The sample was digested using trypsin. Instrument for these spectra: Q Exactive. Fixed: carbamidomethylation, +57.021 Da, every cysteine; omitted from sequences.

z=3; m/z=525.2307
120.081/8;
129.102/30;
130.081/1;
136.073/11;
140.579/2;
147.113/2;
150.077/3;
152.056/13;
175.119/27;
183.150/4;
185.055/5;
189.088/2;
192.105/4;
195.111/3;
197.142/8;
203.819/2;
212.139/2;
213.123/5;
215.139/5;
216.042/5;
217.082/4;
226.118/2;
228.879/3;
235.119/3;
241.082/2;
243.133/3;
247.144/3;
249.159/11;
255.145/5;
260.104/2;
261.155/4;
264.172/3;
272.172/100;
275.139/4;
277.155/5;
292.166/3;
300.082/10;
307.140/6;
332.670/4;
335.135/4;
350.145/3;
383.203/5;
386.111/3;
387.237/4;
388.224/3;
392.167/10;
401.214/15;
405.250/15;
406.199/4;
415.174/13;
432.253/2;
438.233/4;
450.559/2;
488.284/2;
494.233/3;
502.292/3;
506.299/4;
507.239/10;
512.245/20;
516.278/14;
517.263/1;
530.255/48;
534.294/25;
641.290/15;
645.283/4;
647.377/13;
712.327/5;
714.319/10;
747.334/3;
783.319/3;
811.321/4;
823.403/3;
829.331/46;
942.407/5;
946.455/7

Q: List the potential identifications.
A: KYIEIDS(ph)DEEPR
P(correct): 99%

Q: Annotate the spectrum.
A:
175.119: y1
272.172: y2
401.214: y3
530.255: y4
645.283: y5
292.166: b2
405.250: b3
534.294: b4
647.377: b5
255.145: y2-NH3
383.203: y3-H2O
192.105: y3-H2O^2+
512.245: y4-H2O
829.331: y7-H3PO4
415.174: y7-H3PO4^2+
275.139: b2-NH3
387.237: b3-H2O
388.224: b3-NH3
516.278: b4-H2O
517.263: b4-NH3
946.455: b8-H3PO4
264.172: a2
506.299: a4
215.139: internal-IE-CO
243.133: internal-IE
249.159: internal-YI-CO
277.155: internal-YI
406.199: internal-YIE
136.073: imm. Y

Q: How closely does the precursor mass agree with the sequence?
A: Theoretical m/z 525.2309; mass error -0.4 ppm.